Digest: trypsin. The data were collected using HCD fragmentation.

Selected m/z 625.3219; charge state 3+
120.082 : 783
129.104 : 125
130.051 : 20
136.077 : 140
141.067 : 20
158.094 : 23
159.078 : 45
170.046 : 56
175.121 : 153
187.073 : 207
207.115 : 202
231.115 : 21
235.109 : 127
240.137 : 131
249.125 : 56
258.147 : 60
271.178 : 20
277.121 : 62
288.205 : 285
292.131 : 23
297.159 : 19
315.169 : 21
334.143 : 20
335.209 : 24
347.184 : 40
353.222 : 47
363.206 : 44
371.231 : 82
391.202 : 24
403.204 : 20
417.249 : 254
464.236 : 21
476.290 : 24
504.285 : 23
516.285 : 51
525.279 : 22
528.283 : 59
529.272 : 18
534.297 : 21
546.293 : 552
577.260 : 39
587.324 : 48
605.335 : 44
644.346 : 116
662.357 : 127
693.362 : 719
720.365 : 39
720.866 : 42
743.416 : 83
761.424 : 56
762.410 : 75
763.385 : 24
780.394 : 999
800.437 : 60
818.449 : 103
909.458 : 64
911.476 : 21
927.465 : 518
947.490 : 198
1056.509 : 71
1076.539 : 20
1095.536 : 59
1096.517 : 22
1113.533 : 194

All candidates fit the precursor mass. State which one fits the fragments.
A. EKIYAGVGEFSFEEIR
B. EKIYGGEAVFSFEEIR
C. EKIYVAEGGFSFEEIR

The answer is A. How many b and y ions does each candidate match? 19 for A, 13 for B and 13 for C.

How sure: confident, 99%
Fragment matches:
- immonium F, 120.08
- immonium Y, 136.08
- y1-NH3, 158.09
- GE-CO internal, 159.08
- y1, 175.12
- GE internal, 187.07
- YA-CO internal, 207.12
- YA internal, 235.11
- b2-H2O, 240.14
- EF-CO internal, 249.13
- b2, 258.15
- y2-NH3, 271.18
- EF internal, 277.12
- y2, 288.21
- YAG internal, 292.13
- GEF internal, 334.14
- y5^2+, 347.18
- b3-H2O, 353.22
- b3, 371.23
- YAGV internal, 391.20
- y3, 417.25
- y7^2+, 464.24
- KIYA internal, 476.29
- b4-H2O, 516.29
- y4-H2O, 528.28
- b4, 534.30
- y4, 546.29
- b5-H2O, 587.32
- b5, 605.34
- b6-H2O, 644.35
- b6, 662.36
- y5, 693.36
- b7-H2O, 743.42
- b7, 761.42
- y6, 780.39
- b8-H2O, 800.44
- b8, 818.45
- y7-H2O, 909.46
- y7, 927.47
- b9, 947.49
- y8, 1056.51
- y9, 1113.53